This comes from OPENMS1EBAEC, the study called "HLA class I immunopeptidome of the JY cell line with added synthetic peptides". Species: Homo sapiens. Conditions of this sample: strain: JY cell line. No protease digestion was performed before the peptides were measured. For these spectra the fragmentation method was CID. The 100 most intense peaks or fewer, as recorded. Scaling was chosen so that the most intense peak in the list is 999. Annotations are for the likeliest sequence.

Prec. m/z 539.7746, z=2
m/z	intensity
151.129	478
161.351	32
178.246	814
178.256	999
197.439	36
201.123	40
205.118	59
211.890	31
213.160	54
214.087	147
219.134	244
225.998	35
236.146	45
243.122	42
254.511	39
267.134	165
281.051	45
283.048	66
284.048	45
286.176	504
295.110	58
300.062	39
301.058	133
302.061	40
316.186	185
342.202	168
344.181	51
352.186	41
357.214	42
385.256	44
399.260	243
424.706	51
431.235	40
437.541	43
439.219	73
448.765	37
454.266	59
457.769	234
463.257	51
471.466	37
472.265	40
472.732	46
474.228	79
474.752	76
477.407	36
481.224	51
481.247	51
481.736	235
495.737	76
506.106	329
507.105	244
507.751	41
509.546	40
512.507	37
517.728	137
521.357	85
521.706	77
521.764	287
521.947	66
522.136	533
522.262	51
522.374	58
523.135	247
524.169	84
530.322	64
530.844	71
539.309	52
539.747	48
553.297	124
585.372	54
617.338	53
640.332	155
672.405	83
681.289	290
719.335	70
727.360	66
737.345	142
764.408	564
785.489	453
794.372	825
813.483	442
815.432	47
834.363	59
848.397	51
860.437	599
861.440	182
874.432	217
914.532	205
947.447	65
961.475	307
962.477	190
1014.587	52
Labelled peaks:
205.118 y2
352.186 y3
439.219 y4
737.345 y7
342.202 b3
553.297 b5
640.332 b6
727.360 b7
874.432 b8
719.335 y7-H2O
834.363 y8-H2O
947.447 y9-H2O
ID: LLDPNSSFSV, 0.90
Elemental formula: C48H75N11O17
Precursor mass error: +0.4 ppm
Matched intensity: 9%
Bond coverage: 5 of 9
Protein: Piezo-type mechanosensitive ion channel component 2 (PIEZO2, Q9H5I5)
Residues: 2521-2530
Protein's organism: Homo sapiens
Measured neutral mass: 1077.535 Da